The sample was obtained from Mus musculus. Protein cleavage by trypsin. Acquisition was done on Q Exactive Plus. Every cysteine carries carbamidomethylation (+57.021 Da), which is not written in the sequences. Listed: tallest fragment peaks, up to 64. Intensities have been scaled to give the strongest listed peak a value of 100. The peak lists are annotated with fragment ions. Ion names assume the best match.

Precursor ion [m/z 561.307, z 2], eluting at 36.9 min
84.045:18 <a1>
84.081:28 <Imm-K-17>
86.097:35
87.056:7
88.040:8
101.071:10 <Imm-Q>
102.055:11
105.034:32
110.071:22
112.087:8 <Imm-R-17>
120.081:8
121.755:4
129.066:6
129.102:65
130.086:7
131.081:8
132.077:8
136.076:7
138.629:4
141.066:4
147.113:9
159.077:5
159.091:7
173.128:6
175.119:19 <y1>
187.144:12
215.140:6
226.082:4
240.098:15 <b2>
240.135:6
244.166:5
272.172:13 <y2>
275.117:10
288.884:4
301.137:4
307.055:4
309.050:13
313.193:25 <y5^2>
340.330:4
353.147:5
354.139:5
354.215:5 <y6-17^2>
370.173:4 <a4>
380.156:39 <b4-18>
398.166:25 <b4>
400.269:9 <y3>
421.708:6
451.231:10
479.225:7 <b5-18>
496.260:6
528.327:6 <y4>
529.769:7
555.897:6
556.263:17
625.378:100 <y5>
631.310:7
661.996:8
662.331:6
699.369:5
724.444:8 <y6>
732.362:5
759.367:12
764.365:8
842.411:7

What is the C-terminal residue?
Residue: arginine (R).

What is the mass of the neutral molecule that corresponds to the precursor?
The expression (m/z − 1.00728) × 2 evaluates to 1120.599 Da.

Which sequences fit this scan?
[Gln->pyro-Glu]-QQGTVPQKPR [99%]